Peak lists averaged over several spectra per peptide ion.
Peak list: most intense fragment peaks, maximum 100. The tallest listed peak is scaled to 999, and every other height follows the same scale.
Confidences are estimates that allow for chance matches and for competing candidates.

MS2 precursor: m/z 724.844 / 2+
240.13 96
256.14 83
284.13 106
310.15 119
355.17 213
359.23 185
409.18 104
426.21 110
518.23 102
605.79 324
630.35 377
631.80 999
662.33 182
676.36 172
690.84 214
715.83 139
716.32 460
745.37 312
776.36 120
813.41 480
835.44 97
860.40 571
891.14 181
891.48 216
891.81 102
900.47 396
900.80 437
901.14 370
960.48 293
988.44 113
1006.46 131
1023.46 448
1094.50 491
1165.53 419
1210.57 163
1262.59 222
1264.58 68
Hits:
  WPAAYDDGVDALR (confident)
Modified residues: none; Chemical formula: C65H93N17O21; Backbone bonds with an ion: 8 of 12; Order not shown by the fragments: G8-D10, A11-R13
Peak annotations:
240.13,internal PAA
256.14,a(2)
284.13,b(2)
355.17,b(3)
359.23,y(3)
426.21,b(4)
630.35,y(6)
631.80,y(12)(2+)
715.83,p-18(2+)
716.32,p-17(2+)
745.37,y(7)
860.40,y(8)
1023.46,y(9)
1094.50,y(10)
1165.53,y(11)
1262.59,y(12)

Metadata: The sample originates from Zea mays. For these spectra the fragmentation method was CID.